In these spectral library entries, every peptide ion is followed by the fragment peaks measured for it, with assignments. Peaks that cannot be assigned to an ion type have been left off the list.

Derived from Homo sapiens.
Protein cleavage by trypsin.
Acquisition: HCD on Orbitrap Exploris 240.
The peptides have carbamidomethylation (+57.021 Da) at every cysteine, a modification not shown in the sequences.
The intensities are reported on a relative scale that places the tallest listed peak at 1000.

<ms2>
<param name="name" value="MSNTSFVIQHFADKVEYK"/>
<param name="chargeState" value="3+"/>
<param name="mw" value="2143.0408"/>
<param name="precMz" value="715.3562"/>
<mass_to_charge>191.085 219.081 310.177 421.209 439.218 666.371 812.434 852.439 855.943 999.507 1007.013 1136.567 1247.615 1264.614 1377.711</mass_to_charge>
<int>1000 511 736 403 564 491 465 455 658 488 412 526 375 340 476</int>
<ion>"a2" "b2" "y2" "y3-H2O" "y3" "y5" "y13 2+" "y7" "y14 2+" "y8" "y17 2+" "y9" "y10-NH3" "y10" "y11"</ion>
</ms2>
Conf.: 99%